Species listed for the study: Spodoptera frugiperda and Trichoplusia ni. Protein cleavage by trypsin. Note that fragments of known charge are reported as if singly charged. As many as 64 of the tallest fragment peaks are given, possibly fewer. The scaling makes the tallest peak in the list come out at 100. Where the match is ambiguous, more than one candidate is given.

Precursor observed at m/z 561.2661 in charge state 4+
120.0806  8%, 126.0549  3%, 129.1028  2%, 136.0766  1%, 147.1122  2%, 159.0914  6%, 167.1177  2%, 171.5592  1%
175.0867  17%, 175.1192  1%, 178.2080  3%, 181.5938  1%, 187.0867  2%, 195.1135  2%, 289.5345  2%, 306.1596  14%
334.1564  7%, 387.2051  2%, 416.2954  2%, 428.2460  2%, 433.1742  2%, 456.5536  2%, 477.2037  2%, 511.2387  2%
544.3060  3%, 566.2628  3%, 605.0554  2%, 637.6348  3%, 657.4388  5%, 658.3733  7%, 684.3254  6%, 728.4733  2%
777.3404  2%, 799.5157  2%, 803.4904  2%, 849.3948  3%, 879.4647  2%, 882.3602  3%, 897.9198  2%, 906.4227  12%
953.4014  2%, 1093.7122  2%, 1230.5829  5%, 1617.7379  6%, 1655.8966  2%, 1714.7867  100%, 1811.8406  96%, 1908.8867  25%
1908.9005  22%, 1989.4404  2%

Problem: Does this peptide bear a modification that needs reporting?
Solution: None.

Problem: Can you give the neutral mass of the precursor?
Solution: The m/z less the proton mass (1.00728), all multiplied by 4, is 2241.035 Da.

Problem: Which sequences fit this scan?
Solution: FWPPPSYHVENDDNVNRR [0.99]

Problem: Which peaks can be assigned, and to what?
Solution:
  175.1192 y1
  658.3733 y5
  387.2051 y6++
  566.2628 y9++
  1230.5829 y10
  684.3254 y11++
  456.5536 y11+++
  1617.7379 y13
  1714.7867 y14
  1811.8406 y15
  906.4227 y15++
  1908.9005 y16
  334.1564 b2
  849.3948 y14-NH3++
  897.9198 y15-NH3++
  306.1596 a2
  167.1177 int(PP-CO)
  195.1135 int(PP)
  120.0806 immonium F
  136.0766 immonium Y
  159.0914 immonium W

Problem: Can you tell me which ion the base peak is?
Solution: The annotation at m/z 1714.7867 is y14, which stands for the last 14 residues (PSYHVENDDNVNRR), charge 1+.

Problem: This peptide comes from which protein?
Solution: Interferon-inducible double-stranded RNA-dependent protein kinase activator A homolog isoform X1 (LOC113498572, A0A7E5W1E9, Trichoplusia ni), residues 194 to 211.